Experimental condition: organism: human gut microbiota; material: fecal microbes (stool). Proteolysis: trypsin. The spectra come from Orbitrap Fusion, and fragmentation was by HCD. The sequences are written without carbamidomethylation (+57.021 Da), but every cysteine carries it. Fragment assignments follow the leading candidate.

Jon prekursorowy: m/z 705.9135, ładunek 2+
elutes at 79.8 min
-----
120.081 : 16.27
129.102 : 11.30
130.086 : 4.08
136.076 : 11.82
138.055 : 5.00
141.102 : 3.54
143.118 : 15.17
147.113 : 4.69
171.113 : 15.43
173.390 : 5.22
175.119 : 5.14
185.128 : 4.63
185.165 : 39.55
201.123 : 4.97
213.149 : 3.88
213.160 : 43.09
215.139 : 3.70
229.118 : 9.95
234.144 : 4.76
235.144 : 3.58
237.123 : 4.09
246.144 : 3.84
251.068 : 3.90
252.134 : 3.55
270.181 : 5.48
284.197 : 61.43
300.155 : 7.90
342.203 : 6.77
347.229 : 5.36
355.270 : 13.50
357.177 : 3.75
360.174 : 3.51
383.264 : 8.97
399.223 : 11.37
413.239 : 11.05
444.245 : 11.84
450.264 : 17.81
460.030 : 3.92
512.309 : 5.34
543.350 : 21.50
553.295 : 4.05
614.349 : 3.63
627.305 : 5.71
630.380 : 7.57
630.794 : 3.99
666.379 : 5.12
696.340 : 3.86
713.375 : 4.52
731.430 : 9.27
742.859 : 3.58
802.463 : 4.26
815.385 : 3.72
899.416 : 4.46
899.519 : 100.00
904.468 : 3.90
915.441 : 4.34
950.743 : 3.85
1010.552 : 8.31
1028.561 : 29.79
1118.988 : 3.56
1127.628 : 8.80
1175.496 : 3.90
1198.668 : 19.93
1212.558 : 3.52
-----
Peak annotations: 129.102 is y1-18, 130.086 is y1-17, 143.118 is int. VA-28, 147.113 is y1, 171.113 is int. VA, 185.165 is a2, 201.123 is int. LS, 213.160 is b2, 229.118 is int. VE, 234.144 is y2, 270.181 is int. VAV, 284.197 is b3, 300.155 is int. AVE, 347.229 is y3, 355.270 is a4, 357.177 is int. PATS, 383.264 is b4, 399.223 is int. VAVE, 450.264 is y9^2+, 512.309 is b5, 543.350 is y5, 553.295 is int. PATSPV, 630.380 is y6, 731.430 is y7, 802.463 is y8, 899.519 is y9, 1010.552 is y10-18, 1028.561 is y10, 1127.628 is y11, 1198.668 is y12
Proposed peptide: IVAVEPATSPVLSK (99%)
PTMs: none
Chemical formula: C64H111N15O20
Calculated mass: 1409.8130 Da
Error: -0.4 ppm
Matched intensity: 74%
Residues whose order the peaks leave open: I1-V2, P10-V11